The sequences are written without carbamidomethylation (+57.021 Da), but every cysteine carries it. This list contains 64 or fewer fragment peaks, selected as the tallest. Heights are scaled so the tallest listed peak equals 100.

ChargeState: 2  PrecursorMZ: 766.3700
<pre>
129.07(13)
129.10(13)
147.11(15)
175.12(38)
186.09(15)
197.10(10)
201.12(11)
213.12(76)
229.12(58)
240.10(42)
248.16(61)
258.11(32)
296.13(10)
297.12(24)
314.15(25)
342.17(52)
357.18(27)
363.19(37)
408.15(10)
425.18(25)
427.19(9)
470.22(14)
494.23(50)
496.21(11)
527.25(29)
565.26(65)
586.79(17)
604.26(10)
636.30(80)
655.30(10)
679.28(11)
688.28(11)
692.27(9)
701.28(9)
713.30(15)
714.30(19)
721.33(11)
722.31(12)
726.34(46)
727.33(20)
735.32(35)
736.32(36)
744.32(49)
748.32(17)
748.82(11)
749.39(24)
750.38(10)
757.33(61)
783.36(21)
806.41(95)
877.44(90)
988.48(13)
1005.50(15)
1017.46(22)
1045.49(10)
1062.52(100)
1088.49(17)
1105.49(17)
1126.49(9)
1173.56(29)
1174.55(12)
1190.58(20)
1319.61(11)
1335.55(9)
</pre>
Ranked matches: {"[+42.0106]-AVEQGQAGLAAMDTK": "fairly confident"}
PTMs: acetylation on the N-terminus
Molecular formula: C63H106N18O24S
Calculated mass: 1530.7348 Da
Mass error: -6.1 ppm
Backbone bonds with an ion: 13 of 14
Species: Homo sapiens
Measured neutral mass: 1530.725 Da
Peak identities: 129.07 AG internal; 129.10 y1-H2O; 147.11 y1; 186.09 QG internal; 201.12 VE-CO internal; 213.12 b2; 229.12 VE internal; 240.10 EQ-H2O internal; 248.16 y2; 258.11 EQ internal; 314.15 QGQ internal; 342.17 b3; 357.18 VEQ internal; 363.19 y3; 470.22 b4; 494.23 y4; 527.25 b5; 565.26 y5; 586.79 y12-H2O^2+; 636.30 y6; 655.30 b6; 726.34 b7; 749.39 y7; 783.36 b8; 806.41 y8; 877.44 y9; 988.48 y10-NH3; 1005.50 y10; 1045.49 y11-NH3; 1062.52 y11; 1173.56 y12-NH3; 1190.58 y12

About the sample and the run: Source species: Homo sapiens. MS/MS fragmentation: HCD.